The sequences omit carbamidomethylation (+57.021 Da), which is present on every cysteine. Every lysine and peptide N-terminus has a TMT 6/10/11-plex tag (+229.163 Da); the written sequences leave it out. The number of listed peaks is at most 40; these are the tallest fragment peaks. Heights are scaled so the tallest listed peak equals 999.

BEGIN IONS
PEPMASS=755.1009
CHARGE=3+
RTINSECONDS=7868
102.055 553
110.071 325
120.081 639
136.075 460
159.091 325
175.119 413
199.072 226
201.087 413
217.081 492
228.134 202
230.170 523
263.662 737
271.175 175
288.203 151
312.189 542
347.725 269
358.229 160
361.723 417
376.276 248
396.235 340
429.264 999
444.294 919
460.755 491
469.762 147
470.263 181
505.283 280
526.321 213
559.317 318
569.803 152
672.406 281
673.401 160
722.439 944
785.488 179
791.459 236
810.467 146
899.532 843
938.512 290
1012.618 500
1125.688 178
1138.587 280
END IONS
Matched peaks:
* 175.119 = y1 +R
* 288.203 = y2 +L
* 444.294 = y4 +GV
* 559.317 = y5 +D
* 672.406 = y6 +I
* 785.488 = y7 +L
* 899.532 = y8 +N
* 1012.618 = y9 +I
* 1125.688 = y10 +L
* 358.229 = b1 +Q
* 429.264 = b2 +A
* 526.321 = b3 +P
* 722.439 = b5 +PV
* 938.512 = b7 +SE
* 1138.587 = b9 +AE
* 271.175 = y2-NH3
* 791.459 = b6-H2O
* 199.072 = int(SE-H2O)
* 201.087 = int(EA)
* 217.081 = int(SE)
* 228.134 = int(IN)
* 470.263 = int(ELIN)
* 102.055 = imm. E
* 230.170 = intact tag
Candidate: QAPPVSEAELINLIDGVLR
Confidence: 99%
Modifications: only the fixed ones
Formula: C98[13C]4H172N25[15N]O31
Calculated mass: 2262.2786 Da
Bonds covered: 14 of 18
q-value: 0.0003
Measured neutral mass: 2262.281 Da
Residues the ladder does not order: P4-V5, S6-E7, A8-E9, G16-V17

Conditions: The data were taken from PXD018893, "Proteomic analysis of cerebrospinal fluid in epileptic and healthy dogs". Sample from Canis lupus familiaris. Experimental condition: material: cerebrospinal fluid. The protease here was trypsin. The mass spectrometer was Q Exactive Plus.